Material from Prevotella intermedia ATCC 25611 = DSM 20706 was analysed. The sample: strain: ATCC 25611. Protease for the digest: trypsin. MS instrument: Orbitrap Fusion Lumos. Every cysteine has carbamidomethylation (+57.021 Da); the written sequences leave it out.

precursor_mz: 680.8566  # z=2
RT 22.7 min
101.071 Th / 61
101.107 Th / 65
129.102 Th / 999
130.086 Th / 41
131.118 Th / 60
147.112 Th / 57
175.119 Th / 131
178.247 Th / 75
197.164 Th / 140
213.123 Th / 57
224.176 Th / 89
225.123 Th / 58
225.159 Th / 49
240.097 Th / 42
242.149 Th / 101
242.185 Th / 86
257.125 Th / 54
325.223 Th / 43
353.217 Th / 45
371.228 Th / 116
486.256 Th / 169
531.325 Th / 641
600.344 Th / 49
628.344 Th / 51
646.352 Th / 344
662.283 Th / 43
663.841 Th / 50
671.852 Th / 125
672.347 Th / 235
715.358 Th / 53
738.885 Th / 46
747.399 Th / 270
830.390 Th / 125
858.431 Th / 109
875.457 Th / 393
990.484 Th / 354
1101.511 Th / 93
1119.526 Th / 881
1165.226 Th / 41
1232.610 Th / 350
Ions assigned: y1 at 175.12 | y5 at 531.33 | y6 at 646.35 | y7 at 747.40 | y8 at 875.46 | y9 at 990.48 | y10 at 1119.53 | y11 at 1232.61 | b2 at 242.19 | b3 at 371.23 | b4 at 486.26 | b6 at 715.36 | b7 at 830.39 | y6-H2O at 628.34 | y8-NH3 at 858.43 | y10-H2O at 1101.51 | b2-H2O at 224.18 | b2-NH3 at 225.16 | b3-H2O at 353.22 | a1 at 101.11 | parent-H2O(2+) at 671.85 | parent-NH3(2+) at 672.35 | imm(Q) at 101.07
Candidates:
1. KIEDQTN(+0.98)GTVVR | high, 99%
PTMs: deamidation on N7 | Formula: C56H97N17O22 | Theoretical neutral mass: 1359.6994 Da | Precursor error: -0.6 ppm | Matched intensity: 71% | Backbone bonds with an ion: 8 of 11 | Residues whose order the peaks leave open: G8-V11